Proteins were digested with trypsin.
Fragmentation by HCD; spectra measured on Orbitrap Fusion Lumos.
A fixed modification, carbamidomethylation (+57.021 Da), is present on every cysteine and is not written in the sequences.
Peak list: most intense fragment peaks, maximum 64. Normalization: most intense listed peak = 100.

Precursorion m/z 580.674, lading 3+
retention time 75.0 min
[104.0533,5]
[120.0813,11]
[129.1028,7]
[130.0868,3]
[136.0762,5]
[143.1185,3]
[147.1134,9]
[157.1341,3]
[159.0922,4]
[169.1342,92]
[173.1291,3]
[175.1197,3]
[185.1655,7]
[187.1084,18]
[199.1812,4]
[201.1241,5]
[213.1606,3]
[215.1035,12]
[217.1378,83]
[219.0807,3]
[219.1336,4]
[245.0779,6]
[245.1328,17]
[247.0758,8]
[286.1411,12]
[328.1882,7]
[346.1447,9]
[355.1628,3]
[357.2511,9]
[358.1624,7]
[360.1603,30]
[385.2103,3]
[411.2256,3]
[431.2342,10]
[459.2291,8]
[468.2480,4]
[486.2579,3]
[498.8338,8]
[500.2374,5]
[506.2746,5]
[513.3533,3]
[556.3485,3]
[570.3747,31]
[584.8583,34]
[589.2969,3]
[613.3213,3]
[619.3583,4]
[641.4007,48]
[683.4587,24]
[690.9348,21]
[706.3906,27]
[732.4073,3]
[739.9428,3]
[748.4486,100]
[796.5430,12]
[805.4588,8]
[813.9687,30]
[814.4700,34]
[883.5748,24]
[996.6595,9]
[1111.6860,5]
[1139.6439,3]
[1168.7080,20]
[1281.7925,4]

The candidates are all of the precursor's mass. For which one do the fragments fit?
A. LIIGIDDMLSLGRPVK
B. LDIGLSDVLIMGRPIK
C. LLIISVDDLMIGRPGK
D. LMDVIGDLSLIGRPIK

D, i.e. LMDVIGDLSLIGRPIK.

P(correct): 0.99
Interpreted peaks:
104.05  imm M
129.10  y1-H2O
130.09  y1-NH3
147.11  y1
173.13  internal LS-CO
185.17  internal VI-CO
187.11  internal DV-CO
201.12  internal LS
213.16  internal VI
215.10  internal DV
217.14  a2
219.08  internal MD-CO
245.13  b2
247.08  internal MD
286.14  internal IGD
328.19  internal DVI
346.14  internal MDV
357.25  y3
360.16  b3
385.21  internal DVIG
431.23  a4
459.23  b4
498.83  y9++
513.35  y4
556.35  y10++
570.37  y5
584.86  y11++
641.40  y12++
683.46  y6
690.93  y13++
732.41  b14-NH3++
748.45  y14++
796.54  y7
805.46  y15-NH3++
813.97  y15++
814.47  y15++ isotope
883.57  y8
996.66  y9
1111.69  y10
1168.71  y11
1281.79  y12